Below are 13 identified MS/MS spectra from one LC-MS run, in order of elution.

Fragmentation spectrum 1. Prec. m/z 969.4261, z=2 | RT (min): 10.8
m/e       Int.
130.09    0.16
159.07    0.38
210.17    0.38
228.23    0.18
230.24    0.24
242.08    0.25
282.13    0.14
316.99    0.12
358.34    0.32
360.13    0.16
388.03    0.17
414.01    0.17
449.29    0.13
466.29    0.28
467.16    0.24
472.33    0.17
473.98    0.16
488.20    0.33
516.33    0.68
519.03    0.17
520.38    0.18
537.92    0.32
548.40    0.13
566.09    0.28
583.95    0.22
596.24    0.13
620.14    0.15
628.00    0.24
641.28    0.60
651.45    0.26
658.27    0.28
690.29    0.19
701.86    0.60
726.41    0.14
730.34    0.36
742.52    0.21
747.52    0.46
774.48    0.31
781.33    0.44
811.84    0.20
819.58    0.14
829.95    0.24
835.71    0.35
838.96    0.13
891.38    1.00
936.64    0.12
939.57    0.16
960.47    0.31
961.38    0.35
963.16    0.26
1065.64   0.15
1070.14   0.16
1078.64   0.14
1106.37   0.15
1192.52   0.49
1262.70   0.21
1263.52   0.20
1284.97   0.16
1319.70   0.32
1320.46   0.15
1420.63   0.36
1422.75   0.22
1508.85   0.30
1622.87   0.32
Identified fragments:
| m/z | ion |
|---|---|
| 130.09 | y1-NH3 |
| 228.23 | b3-H2O |
| 316.99 | b4 |
| 516.33 | y6 |
| 596.24 | y14^2 |
| 651.45 | y16-H2O^2 |
| 658.27 | b8-H2O |
| 690.29 | y8 |
| 730.34 | b9-NH3 |
| 747.52 | y9 or b9 |
| 891.38 | y11 |
| 960.47 | precursor-H2O^2 |
| 961.38 | precursor-NH3^2 |
| 1262.70 | y15 |
| 1263.52 | y15 iso1 |
| 1319.70 | y16 |
| 1420.63 | y17 |
| 1422.75 | b17 |
ID: SGTANSTGANDAGSGSSPGASGK
Posterior probability: 90%
Bonds covered: 8 of 22

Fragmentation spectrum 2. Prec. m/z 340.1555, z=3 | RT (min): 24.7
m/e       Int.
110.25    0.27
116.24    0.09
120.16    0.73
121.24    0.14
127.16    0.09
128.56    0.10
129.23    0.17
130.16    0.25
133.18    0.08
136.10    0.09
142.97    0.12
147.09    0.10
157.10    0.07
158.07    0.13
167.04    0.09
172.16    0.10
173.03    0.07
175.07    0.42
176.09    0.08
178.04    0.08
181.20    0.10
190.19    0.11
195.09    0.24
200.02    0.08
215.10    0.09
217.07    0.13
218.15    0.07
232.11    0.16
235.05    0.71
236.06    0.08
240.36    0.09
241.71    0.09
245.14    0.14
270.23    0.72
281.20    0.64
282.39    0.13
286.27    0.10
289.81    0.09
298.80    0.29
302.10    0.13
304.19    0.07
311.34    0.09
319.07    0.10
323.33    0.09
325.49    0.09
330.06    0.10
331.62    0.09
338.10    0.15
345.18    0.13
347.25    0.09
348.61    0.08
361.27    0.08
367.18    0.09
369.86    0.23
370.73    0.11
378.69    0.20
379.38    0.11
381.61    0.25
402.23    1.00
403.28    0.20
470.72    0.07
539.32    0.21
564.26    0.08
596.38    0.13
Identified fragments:
| m/z | ion |
|---|---|
| 120.16 | immonium F |
| 157.10 | y1-H2O |
| 158.07 | y1-NH3 |
| 175.07 | y1 |
| 215.10 | y2-NH3 |
| 232.11 | y2 |
| 235.05 | a2 |
| 270.23 | y5^2 |
| 298.80 | y6^2 |
| 345.18 | y3 |
| 378.69 | y7^2 |
| 402.23 | y4 |
| 403.28 | y4 iso1 |
| 539.32 | y5 |
| 596.38 | y6 |
ID: DFC[Carbamidomethyl]GHGLGR
Posterior probability: 99%
Bonds covered: 7 of 8

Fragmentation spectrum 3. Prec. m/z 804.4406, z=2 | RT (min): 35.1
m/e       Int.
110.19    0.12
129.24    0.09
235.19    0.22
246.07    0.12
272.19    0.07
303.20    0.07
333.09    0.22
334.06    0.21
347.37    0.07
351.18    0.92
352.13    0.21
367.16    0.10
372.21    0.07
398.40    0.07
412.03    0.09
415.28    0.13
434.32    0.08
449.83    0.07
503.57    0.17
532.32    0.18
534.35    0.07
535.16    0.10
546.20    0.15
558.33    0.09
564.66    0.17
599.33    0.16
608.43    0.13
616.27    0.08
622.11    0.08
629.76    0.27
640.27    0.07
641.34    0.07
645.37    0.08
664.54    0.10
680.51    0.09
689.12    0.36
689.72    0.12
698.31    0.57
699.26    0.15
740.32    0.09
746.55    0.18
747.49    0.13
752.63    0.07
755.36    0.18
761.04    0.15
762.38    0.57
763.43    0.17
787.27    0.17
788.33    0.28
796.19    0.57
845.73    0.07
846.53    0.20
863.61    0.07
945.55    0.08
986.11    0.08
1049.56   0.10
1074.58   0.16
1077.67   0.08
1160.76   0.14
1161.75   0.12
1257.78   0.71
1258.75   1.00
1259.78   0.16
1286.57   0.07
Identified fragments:
| m/z | ion |
|---|---|
| 110.19 | immonium H |
| 129.24 | y1-H2O |
| 347.37 | y3 |
| 351.18 | b3 |
| 352.13 | b3 iso1 |
| 532.32 | y5 |
| 645.37 | y6 |
| 689.12 | y13-H2O^2 |
| 698.31 | y13^2 |
| 746.55 | y7 |
| 763.43 | b7 |
| 845.73 | y8 |
| 945.55 | b9-H2O |
| 1160.76 | y11 |
| 1161.75 | y11 iso1 |
| 1257.78 | y12 |
ID: VNHPSEVVTIGQTVK
Posterior probability: 99%
Bonds covered: 8 of 14

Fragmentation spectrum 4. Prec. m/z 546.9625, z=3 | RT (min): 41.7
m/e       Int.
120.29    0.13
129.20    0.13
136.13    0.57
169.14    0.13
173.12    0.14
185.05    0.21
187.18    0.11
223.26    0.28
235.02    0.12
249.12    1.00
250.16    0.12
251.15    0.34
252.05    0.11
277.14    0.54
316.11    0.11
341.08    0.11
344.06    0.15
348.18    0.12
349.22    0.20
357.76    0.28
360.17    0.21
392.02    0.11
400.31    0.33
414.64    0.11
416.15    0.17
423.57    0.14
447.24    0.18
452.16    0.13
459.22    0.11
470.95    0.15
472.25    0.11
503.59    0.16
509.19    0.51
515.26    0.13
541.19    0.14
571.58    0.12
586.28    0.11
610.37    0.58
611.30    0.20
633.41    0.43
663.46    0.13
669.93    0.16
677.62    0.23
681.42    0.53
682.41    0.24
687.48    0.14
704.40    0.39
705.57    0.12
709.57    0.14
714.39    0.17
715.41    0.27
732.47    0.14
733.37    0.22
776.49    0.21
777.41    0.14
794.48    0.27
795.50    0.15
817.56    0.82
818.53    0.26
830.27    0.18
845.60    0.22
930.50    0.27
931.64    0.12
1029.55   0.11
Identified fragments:
| m/z | ion |
|---|---|
| 136.13 | immonium Y |
| 423.57 | b7^2 |
| 452.16 | y4 |
| 470.95 | b8-H2O^2 |
| 509.19 | y5 |
| 515.26 | b9^2 |
| 541.19 | precursor-H2O^3 |
| 610.37 | y6 |
| 611.30 | y6 iso1 |
| 681.42 | y7 |
| 682.41 | y7 iso1 |
| 704.40 | b13^2 |
| 714.39 | b6-H2O |
| 715.41 | b6-NH3 |
| 732.47 | b6 |
| 794.48 | y8 |
| 795.50 | y8 iso1 |
| 845.60 | b7 |
ID: FRAQQTILATGGYGR
Posterior probability: 99%
Bonds covered: 7 of 14

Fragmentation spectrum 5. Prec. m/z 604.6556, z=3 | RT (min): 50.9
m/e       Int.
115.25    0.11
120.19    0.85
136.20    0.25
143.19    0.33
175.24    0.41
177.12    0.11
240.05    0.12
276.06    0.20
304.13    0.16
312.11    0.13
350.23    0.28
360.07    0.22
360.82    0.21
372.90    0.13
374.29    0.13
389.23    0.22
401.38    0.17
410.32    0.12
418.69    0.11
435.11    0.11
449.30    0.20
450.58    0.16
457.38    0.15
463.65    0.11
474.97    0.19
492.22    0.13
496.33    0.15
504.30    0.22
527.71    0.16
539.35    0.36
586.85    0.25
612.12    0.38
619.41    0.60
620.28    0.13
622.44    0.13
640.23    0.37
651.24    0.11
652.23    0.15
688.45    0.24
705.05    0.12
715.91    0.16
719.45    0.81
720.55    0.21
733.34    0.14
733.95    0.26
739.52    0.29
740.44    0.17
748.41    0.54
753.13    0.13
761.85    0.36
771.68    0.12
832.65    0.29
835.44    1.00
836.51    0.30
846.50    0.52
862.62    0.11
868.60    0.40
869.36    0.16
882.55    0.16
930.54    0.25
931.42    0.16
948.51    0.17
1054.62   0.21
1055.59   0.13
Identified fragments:
| m/z | ion |
|---|---|
| 175.24 | y1 |
| 350.23 | b3 |
| 389.23 | y3 |
| 449.30 | b4 |
| 474.97 | y8^2 |
| 504.30 | y4 |
| 619.41 | y5 |
| 620.28 | y5 iso1 |
| 688.45 | b7-H2O |
| 748.41 | y6 |
| 835.44 | y7 |
| 836.51 | y7 iso1 |
| 846.50 | b9-H2O |
| 930.54 | y8-H2O |
| 931.42 | y8-H2O iso1 |
| 948.51 | y8 |
ID: IVHVVGTTGLSEDDLTR
Posterior probability: 99%
Bonds covered: 9 of 16

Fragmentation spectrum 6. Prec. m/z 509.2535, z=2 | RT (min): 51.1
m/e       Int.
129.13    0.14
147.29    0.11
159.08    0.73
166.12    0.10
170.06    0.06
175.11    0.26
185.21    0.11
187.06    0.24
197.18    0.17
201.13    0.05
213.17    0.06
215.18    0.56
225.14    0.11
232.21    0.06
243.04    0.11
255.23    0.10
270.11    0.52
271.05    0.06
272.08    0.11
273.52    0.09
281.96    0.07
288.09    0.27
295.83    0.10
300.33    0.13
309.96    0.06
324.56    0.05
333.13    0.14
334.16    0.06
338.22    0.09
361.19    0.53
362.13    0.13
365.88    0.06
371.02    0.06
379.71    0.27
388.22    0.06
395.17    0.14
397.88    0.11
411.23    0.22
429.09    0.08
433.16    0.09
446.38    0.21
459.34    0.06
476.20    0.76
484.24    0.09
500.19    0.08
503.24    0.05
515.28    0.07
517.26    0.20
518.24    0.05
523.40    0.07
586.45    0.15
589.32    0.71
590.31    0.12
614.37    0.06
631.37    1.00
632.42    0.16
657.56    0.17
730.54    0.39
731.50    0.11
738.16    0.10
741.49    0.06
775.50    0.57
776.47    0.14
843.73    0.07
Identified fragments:
| m/z | ion |
|---|---|
| 159.08 | immonium W |
| 175.11 | y1 |
| 215.18 | a2 |
| 225.14 | b2-H2O |
| 243.04 | b2 |
| 361.19 | y3 |
| 362.13 | y3 iso1 |
| 388.22 | y6^2 |
| 411.23 | b3-H2O |
| 429.09 | b3 |
| 476.20 | y4 |
| 500.19 | precursor-H2O^2 |
| 589.32 | y5 |
| 590.31 | y5 iso1 |
| 775.50 | y6 |
| 776.47 | y6 iso1 |
ID: EIWLDGER
Posterior probability: 99%
Bonds covered: 5 of 7

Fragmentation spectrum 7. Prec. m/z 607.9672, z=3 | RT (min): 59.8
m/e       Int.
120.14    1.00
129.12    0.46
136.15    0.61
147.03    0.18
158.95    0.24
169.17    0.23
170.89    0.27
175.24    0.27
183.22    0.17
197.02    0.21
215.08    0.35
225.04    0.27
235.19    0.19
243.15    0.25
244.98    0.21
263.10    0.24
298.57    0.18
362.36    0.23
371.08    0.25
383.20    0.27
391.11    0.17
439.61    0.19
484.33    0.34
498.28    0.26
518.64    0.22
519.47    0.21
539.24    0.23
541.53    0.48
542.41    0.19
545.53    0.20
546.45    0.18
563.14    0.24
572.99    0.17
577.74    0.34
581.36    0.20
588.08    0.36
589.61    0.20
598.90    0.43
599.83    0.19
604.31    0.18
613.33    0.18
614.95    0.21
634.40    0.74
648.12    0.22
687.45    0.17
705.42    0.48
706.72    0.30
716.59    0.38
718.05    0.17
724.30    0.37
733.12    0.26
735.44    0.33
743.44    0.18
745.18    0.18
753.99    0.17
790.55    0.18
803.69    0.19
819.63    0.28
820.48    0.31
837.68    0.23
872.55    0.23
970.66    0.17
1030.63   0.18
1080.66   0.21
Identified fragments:
| m/z | ion |
|---|---|
| 120.14 | immonium F |
| 175.24 | y1 |
| 243.15 | b2 |
| 484.33 | y8^2 |
| 613.33 | b5 |
| 634.40 | y5 |
| 687.45 | y6-H2O |
| 705.42 | y6 |
| 716.59 | b12^2 |
| 790.55 | y13^2 |
| 820.48 | y7 |
| 1080.66 | y9 |
ID: ELEKIELFDADQSER
Posterior probability: 99%
Bonds covered: 9 of 14

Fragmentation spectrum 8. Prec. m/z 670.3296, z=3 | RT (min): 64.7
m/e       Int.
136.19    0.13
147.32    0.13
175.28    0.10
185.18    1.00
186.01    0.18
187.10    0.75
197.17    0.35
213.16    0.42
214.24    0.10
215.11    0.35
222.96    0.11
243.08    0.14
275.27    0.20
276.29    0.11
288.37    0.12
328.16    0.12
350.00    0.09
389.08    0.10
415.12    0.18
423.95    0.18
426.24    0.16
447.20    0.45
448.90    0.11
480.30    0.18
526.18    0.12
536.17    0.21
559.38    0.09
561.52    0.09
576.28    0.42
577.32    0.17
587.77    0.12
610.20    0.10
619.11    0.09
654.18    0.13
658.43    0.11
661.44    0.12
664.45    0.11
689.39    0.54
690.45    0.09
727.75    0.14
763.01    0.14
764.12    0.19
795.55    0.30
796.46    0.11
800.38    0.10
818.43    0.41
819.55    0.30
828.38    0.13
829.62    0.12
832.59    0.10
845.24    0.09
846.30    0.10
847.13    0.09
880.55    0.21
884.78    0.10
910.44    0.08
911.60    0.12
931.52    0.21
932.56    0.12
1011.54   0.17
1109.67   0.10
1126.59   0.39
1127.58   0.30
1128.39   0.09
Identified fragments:
| m/z | ion |
|---|---|
| 136.19 | immonium Y |
| 187.10 | a2 |
| 197.17 | b2-H2O |
| 215.11 | b2 |
| 275.27 | y3 |
| 447.20 | y5 |
| 480.30 | b9-H2O^2 |
| 576.28 | y6 |
| 577.32 | y6 iso1 |
| 664.45 | precursor-H2O^3 |
| 689.39 | y7 |
| 690.45 | y7 iso1 |
| 818.43 | y8 |
| 931.52 | y9 |
| 932.56 | y9 iso1 |
ID: TLPVNDYSSTIELEGDGAK
Posterior probability: 90%
Bonds covered: 7 of 18

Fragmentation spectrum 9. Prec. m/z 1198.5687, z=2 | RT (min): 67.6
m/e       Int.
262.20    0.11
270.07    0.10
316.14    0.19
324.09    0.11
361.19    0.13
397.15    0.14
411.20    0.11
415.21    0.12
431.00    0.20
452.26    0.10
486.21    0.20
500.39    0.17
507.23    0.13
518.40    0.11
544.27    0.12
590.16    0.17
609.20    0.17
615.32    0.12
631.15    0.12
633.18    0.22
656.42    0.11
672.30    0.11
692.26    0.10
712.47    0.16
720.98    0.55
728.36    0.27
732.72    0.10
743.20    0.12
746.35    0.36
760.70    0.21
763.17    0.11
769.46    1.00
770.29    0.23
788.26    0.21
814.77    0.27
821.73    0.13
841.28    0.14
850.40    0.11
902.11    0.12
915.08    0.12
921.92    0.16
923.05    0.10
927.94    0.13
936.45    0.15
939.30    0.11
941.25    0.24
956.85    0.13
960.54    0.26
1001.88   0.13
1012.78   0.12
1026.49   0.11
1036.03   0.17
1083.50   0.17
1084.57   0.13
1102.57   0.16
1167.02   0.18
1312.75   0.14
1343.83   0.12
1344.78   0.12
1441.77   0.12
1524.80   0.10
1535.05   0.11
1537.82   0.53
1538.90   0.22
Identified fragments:
| m/z | ion |
|---|---|
| 270.07 | a3 |
| 452.26 | b5-H2O |
| 500.39 | y4-H2O |
| 518.40 | y4 |
| 720.98 | y14^2 |
| 728.36 | b7 |
| 769.46 | y15^2 |
| 841.28 | b8-H2O |
| 960.54 | y8 |
| 1102.57 | y10 |
| 1343.83 | y13 |
| 1344.78 | y13 iso1 |
| 1537.82 | y15 |
| 1538.90 | y15 iso1 |
ID: AILDGEEMPPPGSAAPSEEELTR
Posterior probability: 90%
Bonds covered: 7 of 22

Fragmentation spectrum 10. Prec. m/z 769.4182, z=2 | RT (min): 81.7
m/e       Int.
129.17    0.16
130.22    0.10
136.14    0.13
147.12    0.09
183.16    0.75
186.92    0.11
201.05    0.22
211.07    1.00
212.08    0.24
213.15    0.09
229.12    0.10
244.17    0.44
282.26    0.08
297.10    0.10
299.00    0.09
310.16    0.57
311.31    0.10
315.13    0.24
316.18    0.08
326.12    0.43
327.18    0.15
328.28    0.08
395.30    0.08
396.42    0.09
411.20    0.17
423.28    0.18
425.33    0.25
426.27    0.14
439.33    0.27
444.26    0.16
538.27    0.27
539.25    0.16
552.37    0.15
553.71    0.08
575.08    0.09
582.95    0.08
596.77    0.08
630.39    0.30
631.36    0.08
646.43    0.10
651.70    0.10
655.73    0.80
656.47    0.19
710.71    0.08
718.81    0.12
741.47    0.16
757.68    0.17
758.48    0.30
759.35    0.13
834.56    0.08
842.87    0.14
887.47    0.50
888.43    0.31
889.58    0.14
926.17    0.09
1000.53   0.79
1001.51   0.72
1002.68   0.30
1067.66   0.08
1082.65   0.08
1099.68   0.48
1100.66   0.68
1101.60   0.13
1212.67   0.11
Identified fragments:
| m/z | ion |
|---|---|
| 129.17 | y1-H2O |
| 147.12 | y1 |
| 201.05 | a2 |
| 211.07 | b2-H2O |
| 229.12 | b2 |
| 244.17 | y2 |
| 315.13 | y3 |
| 326.12 | b3 |
| 411.20 | a4 |
| 439.33 | b4 |
| 444.26 | y4 |
| 538.27 | b5 |
| 630.39 | y5 |
| 631.36 | y5 iso1 |
| 655.73 | y11^2 |
| 741.47 | y6-NH3 |
| 758.48 | y6 |
| 759.35 | y6 iso1 |
| 887.47 | y7 |
| 888.43 | y7 iso1 |
| 1000.53 | y8 |
| 1082.65 | y9-NH3 |
| 1099.68 | y9 |
| 1212.67 | y10 |
ID: IDPLVLEQWEAPK
Posterior probability: 99%
Bonds covered: 11 of 12

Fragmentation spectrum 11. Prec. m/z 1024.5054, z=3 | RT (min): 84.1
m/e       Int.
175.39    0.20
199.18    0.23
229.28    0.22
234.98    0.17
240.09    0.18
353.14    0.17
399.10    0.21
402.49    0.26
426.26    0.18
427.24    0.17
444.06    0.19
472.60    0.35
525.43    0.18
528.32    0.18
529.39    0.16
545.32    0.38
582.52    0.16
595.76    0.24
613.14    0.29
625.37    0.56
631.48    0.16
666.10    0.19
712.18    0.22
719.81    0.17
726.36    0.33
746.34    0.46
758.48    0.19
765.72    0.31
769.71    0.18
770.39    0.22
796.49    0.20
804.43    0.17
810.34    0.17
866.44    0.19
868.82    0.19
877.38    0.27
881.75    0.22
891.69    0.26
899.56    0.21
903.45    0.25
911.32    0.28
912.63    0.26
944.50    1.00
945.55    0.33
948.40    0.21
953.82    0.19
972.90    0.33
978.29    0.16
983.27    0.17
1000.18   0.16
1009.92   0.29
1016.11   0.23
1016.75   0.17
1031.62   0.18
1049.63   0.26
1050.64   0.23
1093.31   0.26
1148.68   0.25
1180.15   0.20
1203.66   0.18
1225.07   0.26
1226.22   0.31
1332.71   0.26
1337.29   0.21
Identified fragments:
| m/z | ion |
|---|---|
| 472.60 | y10^2 |
| 625.37 | y13^2 |
| 712.18 | b13^2 |
| 804.43 | b15^2 |
| 810.34 | b7 |
| 944.50 | y10 |
| 945.55 | y10 iso1 |
| 948.40 | b9-H2O |
| 1049.63 | b10-H2O |
| 1093.31 | b21^2 |
| 1148.68 | y12 |
ID: ALYPHLDGVTLIENATNTGFGPAC[Carbamidomethyl]NAGAAR
Posterior probability: 90%
Bonds covered: 7 of 29

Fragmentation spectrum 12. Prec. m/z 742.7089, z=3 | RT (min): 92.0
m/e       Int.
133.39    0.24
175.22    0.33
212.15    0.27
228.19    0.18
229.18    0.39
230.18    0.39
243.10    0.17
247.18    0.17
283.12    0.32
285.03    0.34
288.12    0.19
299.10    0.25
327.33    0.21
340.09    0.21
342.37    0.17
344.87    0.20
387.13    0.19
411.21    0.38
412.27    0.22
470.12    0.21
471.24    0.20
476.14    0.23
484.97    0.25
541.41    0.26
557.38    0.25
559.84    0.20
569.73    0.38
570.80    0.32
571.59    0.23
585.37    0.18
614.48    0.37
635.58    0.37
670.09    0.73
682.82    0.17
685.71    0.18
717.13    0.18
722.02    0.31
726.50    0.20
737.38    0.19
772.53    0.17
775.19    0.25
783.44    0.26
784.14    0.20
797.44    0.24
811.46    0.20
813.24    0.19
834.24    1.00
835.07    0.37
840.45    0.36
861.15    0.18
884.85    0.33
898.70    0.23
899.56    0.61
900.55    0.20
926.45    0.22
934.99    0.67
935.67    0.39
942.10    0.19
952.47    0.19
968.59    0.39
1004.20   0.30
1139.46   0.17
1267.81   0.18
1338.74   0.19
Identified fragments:
| m/z | ion |
|---|---|
| 175.22 | y1 |
| 212.15 | b3-H2O |
| 288.12 | y2-H2O |
| 340.09 | b4-H2O |
| 411.21 | b5-H2O |
| 484.97 | y8^2 or y13^3 |
| 541.41 | y9^2 |
| 569.73 | y10^2 |
| 670.09 | y12^2 |
| 726.50 | y13^2 |
| 775.19 | b8 or y14-NH3^2 |
| 783.44 | y6 or y14^2 |
| 834.24 | y15^2 |
| 840.45 | y7 |
| 899.56 | y16^2 |
| 934.99 | y17^2 |
| 968.59 | y8 |
| 1267.81 | y11 |
| 1338.74 | y12 |
ID: GATQAMTNLAEGIQGLVQHMR
Posterior probability: 99%
Bonds covered: 11 of 20

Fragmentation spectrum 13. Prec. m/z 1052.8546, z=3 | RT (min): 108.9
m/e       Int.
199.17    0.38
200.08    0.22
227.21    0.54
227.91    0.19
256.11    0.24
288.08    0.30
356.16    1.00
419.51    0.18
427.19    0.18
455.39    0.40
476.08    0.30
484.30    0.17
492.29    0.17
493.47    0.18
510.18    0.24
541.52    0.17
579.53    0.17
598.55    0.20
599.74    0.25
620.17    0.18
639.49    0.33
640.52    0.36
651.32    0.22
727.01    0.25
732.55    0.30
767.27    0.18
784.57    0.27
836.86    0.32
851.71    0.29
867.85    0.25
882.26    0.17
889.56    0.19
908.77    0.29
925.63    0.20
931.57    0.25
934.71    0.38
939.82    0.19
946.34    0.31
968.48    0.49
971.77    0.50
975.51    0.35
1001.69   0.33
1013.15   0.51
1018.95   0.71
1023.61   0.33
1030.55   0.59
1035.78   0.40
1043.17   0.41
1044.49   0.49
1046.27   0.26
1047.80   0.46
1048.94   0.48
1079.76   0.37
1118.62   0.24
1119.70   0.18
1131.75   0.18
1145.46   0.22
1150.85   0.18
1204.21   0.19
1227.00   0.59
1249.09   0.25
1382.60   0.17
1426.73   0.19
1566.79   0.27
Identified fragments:
| m/z | ion |
|---|---|
| 199.17 | a2 |
| 227.21 | b2 |
| 288.08 | y2 |
| 356.16 | b3 |
| 427.19 | a4 |
| 455.39 | b4 |
| 492.29 | y4 |
| 639.49 | y5 |
| 651.32 | b6 |
| 767.27 | b14^2 |
| 889.56 | y17-H2O^2 |
| 968.48 | y8 |
| 1145.46 | b22^2 |
| 1566.79 | y14 |
ID: LLEVPVSAFFEEGDGAAAQEQTEVFGFLR
Posterior probability: 90%
Bonds covered: 11 of 28

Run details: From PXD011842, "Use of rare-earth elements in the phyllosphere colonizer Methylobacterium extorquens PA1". Origin (species): Methylorubrum extorquens PA1. Conditions of this sample: strain: PA1; material: bacterial cells. The proteins were cleaved with trypsin. Setup: Orbitrap Fusion, HCD. The fragment scans are low resolution (about ±0.5 m/z).